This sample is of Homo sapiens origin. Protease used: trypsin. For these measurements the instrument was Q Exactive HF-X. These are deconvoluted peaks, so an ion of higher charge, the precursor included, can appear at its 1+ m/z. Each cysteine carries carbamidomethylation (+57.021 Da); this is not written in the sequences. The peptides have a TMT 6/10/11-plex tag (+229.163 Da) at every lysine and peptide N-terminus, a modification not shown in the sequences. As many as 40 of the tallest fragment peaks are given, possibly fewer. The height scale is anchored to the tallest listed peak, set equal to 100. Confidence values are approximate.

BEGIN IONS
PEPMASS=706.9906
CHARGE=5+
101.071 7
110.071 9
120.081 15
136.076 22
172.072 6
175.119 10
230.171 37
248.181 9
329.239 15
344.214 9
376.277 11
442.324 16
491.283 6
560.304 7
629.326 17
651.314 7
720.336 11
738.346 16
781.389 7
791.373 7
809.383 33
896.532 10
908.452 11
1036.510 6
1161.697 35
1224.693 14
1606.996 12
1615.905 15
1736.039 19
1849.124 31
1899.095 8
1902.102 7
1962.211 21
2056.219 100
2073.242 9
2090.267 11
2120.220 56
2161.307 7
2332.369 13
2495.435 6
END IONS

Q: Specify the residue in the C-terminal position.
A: That is lysine (K).

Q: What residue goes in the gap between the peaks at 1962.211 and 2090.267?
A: The observed gap, 128.056, agrees with the residue mass of glutamine (Q), 128.059.

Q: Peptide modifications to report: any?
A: Negative.

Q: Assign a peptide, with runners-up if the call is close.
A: NFCSAVQYGNAQIIECLKENKK, almost certain

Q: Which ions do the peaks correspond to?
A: [(101.071, "imm. Q"), (120.081, "imm. F"), (136.076, "imm. Y"), (172.072, "internal GN"), (230.171, "tag ion"), (344.214, "b1"), (376.277, "y1"), (491.283, "b2"), (651.314, "b3"), (720.336, "b4-H2O"), (738.346, "b4"), (781.389, "a5"), (791.373, "b5-H2O"), (809.383, "b5"), (908.452, "b6"), (1036.510, "b7"), (1606.996, "y7"), (1736.039, "y8"), (1849.124, "y9"), (1962.211, "y10"), (2073.242, "y11-NH3"), (2090.267, "y11"), (2161.307, "y12"), (2332.369, "y14"), (2495.435, "y15")]

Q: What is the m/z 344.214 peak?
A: m/z 344.214 is due to b1, that is, the first residue (N), charge 1+.

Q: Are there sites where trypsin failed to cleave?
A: Total missed: 2 (after K18 and K21).

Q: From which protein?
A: Golgi apparatus protein 1 (GLG1, Q92896), residues 832 to 853.